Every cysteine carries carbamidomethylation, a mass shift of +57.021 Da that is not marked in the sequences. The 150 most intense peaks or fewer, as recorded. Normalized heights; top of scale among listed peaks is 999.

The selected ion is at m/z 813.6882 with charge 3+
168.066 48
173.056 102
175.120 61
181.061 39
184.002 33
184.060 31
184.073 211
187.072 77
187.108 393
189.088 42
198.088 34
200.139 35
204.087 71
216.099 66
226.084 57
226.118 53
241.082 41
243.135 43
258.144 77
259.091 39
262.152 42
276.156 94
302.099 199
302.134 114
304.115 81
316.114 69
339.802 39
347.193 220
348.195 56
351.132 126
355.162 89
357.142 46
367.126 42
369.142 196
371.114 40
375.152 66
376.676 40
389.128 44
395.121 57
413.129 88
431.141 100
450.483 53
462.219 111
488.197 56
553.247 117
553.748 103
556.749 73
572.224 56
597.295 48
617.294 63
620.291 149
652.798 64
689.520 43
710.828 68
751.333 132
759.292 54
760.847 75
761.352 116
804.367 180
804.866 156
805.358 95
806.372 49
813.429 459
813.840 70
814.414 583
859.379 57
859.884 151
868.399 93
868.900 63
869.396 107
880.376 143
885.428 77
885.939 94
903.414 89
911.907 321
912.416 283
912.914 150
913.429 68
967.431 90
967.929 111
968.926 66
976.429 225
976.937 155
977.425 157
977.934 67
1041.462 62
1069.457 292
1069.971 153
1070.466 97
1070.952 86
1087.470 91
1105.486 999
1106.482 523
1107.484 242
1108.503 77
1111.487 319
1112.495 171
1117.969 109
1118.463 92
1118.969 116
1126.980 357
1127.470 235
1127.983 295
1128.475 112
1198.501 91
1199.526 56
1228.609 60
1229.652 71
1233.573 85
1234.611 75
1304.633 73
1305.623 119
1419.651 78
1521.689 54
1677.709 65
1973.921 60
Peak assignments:
ion	m/z
y2	276.156
y3	347.193
y4	462.219
y6	620.291
y7	751.333
y8	880.376
y10	1105.486
y10^2+	553.247
y11	1233.573
y11^2+	617.294
y12	1304.633
y13	1419.651
y14^2+	760.847
y15^2+	804.367
y16^2+	868.399
y17^2+	911.907
y18^2+	976.429
y20^2+	1069.457
y21^2+	1126.980
b2	187.108
b3	302.134
b5	488.197
y2-H2O	258.144
y10-H2O	1087.470
y16-H2O^2+	859.379
y16-NH3^2+	859.884
y17-NH3^2+	903.414
y18-H2O^2+	967.431
y21-H2O^2+	1117.969
DG internal	173.056
GE internal	187.072
ST internal	189.088
SQ-H2O internal	198.088
AK internal	200.139
SQ internal	216.099
PQ internal	226.118
EE-H2O internal	241.082
EE internal	259.091
DGE internal	302.099
STD internal	304.115
GEE internal	316.114
PQE internal	355.162
STDA internal	375.152
DGEE internal	431.141
y3 isotope	348.195
y10^2+ isotope	553.748
y14^2+ isotope	761.352
y15^2+ isotope	804.866
y16^2+ isotope	868.900
y16^2+ 2nd isotope	869.396
y17^2+ isotope	912.416
y17^2+ 2nd isotope	912.914
y18-H2O^2+ isotope	967.929
y18^2+ isotope	976.937
y10 isotope	1106.482
y10 2nd isotope	1107.484
y21-H2O^2+ isotope	1118.463
y21-H2O^2+ 2nd isotope	1118.969
Possible peptides:
1. SVDGEESQSTDAKPQEMSADAEK (0.99)
Monoisotopic mass: 2438.0391 Da | Mass error: +1.5 ppm | Bonds covered: 17 of 22 | Precursor neutral mass: 2438.043 Da

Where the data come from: Peptides were produced with trypsin as the protease. These are HCD spectra.